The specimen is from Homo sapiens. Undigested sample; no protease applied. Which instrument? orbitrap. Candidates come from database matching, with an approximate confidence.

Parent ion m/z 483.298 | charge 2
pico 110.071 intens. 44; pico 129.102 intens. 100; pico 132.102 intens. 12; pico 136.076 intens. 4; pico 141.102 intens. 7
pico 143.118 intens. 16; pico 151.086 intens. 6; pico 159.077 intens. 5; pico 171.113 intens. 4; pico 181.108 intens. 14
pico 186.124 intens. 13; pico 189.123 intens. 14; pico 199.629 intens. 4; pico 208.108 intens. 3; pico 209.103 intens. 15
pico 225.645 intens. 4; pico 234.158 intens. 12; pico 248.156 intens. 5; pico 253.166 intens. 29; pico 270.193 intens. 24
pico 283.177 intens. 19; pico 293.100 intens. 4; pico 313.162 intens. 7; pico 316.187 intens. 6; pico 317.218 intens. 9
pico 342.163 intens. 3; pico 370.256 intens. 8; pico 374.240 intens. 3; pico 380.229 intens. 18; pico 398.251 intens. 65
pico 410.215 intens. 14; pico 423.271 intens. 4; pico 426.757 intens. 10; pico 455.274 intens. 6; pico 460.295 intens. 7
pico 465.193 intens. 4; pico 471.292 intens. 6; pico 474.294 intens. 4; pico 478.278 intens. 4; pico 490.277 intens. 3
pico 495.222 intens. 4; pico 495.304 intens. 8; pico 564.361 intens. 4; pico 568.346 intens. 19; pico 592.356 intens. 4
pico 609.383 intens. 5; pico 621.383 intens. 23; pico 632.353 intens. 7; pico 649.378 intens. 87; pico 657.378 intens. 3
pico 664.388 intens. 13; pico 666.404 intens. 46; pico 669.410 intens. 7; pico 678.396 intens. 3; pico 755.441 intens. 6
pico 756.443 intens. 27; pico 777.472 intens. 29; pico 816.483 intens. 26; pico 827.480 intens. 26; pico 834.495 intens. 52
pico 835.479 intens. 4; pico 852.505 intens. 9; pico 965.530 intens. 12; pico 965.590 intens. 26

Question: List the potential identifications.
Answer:
1) IRQPPGKGL - 99%

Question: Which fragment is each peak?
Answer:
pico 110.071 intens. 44 [n/a]; pico 129.102 intens. 100 [n/a]; pico 132.102 intens. 12 [y1]; pico 136.076 intens. 4 [n/a]; pico 141.102 intens. 7 [n/a]
pico 143.118 intens. 16 [n/a]; pico 151.086 intens. 6 [n/a]; pico 159.077 intens. 5 [n/a]; pico 171.113 intens. 4 [y2-H2O]; pico 181.108 intens. 14 [n/a]
pico 186.124 intens. 13 [int(GK)]; pico 189.123 intens. 14 [y2]; pico 199.629 intens. 4 [n/a]; pico 208.108 intens. 3 [n/a]; pico 209.103 intens. 15 [n/a]
pico 225.645 intens. 4 [n/a]; pico 234.158 intens. 12 [n/a]; pico 248.156 intens. 5 [b4^2+]; pico 253.166 intens. 29 [b2-NH3]; pico 270.193 intens. 24 [b2]
pico 283.177 intens. 19 [int(PGK)]; pico 293.100 intens. 4 [n/a]; pico 313.162 intens. 7 [n/a]; pico 316.187 intens. 6 [b6-H2O^2+]; pico 317.218 intens. 9 [y3]
pico 342.163 intens. 3 [n/a]; pico 370.256 intens. 8 [a3]; pico 374.240 intens. 3 [y4]; pico 380.229 intens. 18 [int(PPGK)]; pico 398.251 intens. 65 [b3]
pico 410.215 intens. 14 [n/a]; pico 423.271 intens. 4 [n/a]; pico 426.757 intens. 10 [y8^2+]; pico 455.274 intens. 6 [n/a]; pico 460.295 intens. 7 [n/a]
pico 465.193 intens. 4 [n/a]; pico 471.292 intens. 6 [y5]; pico 474.294 intens. 4 [precursor-H2O^2+]; pico 478.278 intens. 4 [b4-NH3]; pico 490.277 intens. 3 [n/a]
pico 495.222 intens. 4 [n/a]; pico 495.304 intens. 8 [b4]; pico 564.361 intens. 4 [a5]; pico 568.346 intens. 19 [y6]; pico 592.356 intens. 4 [b5]
pico 609.383 intens. 5 [n/a]; pico 621.383 intens. 23 [a6]; pico 632.353 intens. 7 [b6-NH3]; pico 649.378 intens. 87 [b6]; pico 657.378 intens. 3 [n/a]
pico 664.388 intens. 13 [n/a]; pico 666.404 intens. 46 [n/a]; pico 669.410 intens. 7 [n/a]; pico 678.396 intens. 3 [n/a]; pico 755.441 intens. 6 [n/a]
pico 756.443 intens. 27 [n/a]; pico 777.472 intens. 29 [b7]; pico 816.483 intens. 26 [b8-H2O]; pico 827.480 intens. 26 [n/a]; pico 834.495 intens. 52 [b8]
pico 835.479 intens. 4 [y8-NH3]; pico 852.505 intens. 9 [y8]; pico 965.530 intens. 12 [n/a]; pico 965.590 intens. 26 [precursor]

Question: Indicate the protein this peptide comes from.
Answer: Immunoglobulin heavy variable 4-28 (IGHV4-28, A0A0C4DH34), residues 57 to 65; number of other genes with the same peptide: 8.

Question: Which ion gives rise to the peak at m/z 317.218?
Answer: Peak m/z 317.218 -> y3: the last 3 residues (KGL), charge 1+.

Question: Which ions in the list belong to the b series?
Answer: b2, b3, b4, b5, b6, b7 and b8.

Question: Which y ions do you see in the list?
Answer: y1, y2, y3, y4, y5, y6 and y8.